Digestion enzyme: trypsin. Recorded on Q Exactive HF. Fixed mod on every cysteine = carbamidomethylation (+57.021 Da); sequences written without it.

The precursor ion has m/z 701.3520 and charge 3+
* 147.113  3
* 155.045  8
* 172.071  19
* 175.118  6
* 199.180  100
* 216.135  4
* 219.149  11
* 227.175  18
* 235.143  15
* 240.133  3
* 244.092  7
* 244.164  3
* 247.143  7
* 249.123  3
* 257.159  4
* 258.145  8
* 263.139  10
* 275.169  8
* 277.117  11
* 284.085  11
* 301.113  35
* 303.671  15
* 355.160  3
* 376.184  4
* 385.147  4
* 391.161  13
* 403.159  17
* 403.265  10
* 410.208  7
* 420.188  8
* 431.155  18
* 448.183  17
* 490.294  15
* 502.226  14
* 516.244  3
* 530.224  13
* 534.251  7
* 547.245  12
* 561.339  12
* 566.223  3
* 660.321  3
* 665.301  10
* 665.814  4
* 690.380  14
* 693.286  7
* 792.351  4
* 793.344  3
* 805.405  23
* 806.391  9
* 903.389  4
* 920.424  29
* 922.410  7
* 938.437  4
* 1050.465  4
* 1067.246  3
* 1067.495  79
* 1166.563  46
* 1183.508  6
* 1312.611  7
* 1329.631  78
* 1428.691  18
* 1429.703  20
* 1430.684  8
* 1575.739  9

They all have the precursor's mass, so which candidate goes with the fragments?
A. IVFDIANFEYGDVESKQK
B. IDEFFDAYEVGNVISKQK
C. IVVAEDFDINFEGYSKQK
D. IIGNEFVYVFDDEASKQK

Candidate D. The b and y ions that match come to 5 for A, 4 for B, 4 for C and 16 for D.

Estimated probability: 99%
Ion assignments:
mz,ion
147.113,y1
172.071,int GN
199.180,a2
216.135,int SK
219.149,int FV-CO
227.175,b2
235.143,int VY-CO
244.092,int NE
247.143,int FV
249.123,int EF-CO
257.159,y2-H2O
258.145,y2-NH3
263.139,int VY
275.169,y2
277.117,int EF
301.113,int GNE
376.184,int EFV
391.161,int NEF
403.265,y3
410.208,int FVY
448.183,int GNEF
490.294,y4
534.251,y9++
561.339,y5
690.380,y6
805.405,y7
903.389,y8-NH3
920.424,y8
938.437,y16++
1050.465,y9-NH3
1067.495,y9
1166.563,y10
1312.611,y11-NH3
1329.631,y11
1428.691,y12
1429.703,y12 isotope
1575.739,y13